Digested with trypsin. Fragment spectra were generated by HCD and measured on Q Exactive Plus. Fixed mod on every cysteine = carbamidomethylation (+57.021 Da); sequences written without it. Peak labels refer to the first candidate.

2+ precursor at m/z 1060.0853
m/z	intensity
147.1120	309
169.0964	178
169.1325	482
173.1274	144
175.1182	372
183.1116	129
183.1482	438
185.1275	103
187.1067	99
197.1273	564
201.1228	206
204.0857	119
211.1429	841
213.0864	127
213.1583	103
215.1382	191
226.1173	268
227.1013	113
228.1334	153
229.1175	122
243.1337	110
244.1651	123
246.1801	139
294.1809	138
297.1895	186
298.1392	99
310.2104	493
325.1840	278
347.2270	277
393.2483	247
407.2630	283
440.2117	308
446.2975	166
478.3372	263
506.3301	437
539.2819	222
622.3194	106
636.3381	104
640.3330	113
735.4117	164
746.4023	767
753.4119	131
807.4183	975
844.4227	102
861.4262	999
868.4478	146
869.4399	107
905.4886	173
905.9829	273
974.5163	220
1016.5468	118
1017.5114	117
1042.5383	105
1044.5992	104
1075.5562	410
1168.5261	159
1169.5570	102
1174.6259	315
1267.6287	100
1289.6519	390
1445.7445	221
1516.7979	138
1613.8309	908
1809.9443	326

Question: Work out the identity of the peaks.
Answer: 147.1120 (y1); 169.0964 (internal PA); 169.1325 (internal PV-CO); 173.1274 (internal VT-CO); 183.1116 (internal VT-H2O); 183.1482 (a2); 197.1273 (internal PV); 201.1228 (internal VT); 211.1429 (b2); 215.1382 (internal TI); 226.1173 (internal PAG); 228.1334 (internal AGV); 229.1175 (internal ID); 246.1801 (y2); 294.1809 (internal PVP); 310.2104 (b3); 325.1840 (internal VPAG); 347.2270 (y3); 393.2483 (internal PVPV); 407.2630 (b4); 440.2117 (internal PAGVD); 446.2975 (y4); 478.3372 (a5); 506.3301 (b5); 539.2819 (internal PAGVDV); 746.4023 (y7); 807.4183 (y16²⁺); 861.4262 (y8); 974.5163 (y9); 1044.5992 (b11); 1075.5562 (y10); 1174.6259 (y11); 1289.6519 (y12); 1445.7445 (y14); 1613.8309 (y16); 1809.9443 (y18)

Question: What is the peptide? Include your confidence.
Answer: LPVPVPAGVDVTIDGQDVTVK
Assignment confidence: 99%

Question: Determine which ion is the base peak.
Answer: mz=861.4262; ion=y8; description=the last 8 residues (DGQDVTVK), charge 1+